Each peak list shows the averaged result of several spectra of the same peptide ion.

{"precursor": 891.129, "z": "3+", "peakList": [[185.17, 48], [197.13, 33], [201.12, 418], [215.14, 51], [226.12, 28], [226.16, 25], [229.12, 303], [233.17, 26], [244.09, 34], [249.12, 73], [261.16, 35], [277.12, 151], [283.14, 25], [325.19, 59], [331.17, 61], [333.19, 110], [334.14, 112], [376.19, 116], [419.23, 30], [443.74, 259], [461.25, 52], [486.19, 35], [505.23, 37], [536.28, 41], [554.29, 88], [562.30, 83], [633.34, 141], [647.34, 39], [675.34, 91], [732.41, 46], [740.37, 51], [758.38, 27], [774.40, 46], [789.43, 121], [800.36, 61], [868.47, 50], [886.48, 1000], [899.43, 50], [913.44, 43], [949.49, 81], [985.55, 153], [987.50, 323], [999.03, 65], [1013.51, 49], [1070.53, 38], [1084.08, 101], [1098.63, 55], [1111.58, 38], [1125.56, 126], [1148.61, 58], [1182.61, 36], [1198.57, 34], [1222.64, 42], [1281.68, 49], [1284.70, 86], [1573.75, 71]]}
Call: DLFEGLVNQNEKGEIVPGVATQWK
Confidence: very strong, 99%
Close rivals: none
PTMs: none
Formula: C120H187N31O38
Intensity explained: 77%
Backbone bonds with an ion: 15 of 23
Protein: Periplasmic murein peptide-binding protein MppA (mppA, P77348)
Protein positions: 64-87
Organism: Escherichia coli
Residues the ladder does not order: D1-L2, G5-L6, N8-K12, G13-E14, W23-K24
Labelled peaks: int VP at 197.13; a2 at 201.12; b2 at 229.12; int LF-CO at 233.17; int NE at 244.09; int FE-CO at 249.12; int LF at 261.16; int FE at 277.12; int PGVA at 325.19; y2 at 333.19; int FEG at 334.14; b3 at 376.19; y8++ at 443.74; y3 at 461.25; int NQNE at 486.19; b4 at 505.23; int PGVATQ at 554.29; y4 at 562.30; y5 at 633.34; a6 at 647.34; b6 at 675.34; y6 at 732.41; b7 at 774.40; y7 at 789.43; y8-H2O at 868.47; y8 at 886.48; y17++ at 949.49; y9 at 985.55; y18++ at 999.03; y20++ at 1084.08; y10 at 1098.63; y21++ at 1148.61; y12 at 1284.70; b14 at 1573.75

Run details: Source organism: Escherichia coli. Fragmentation by HCD.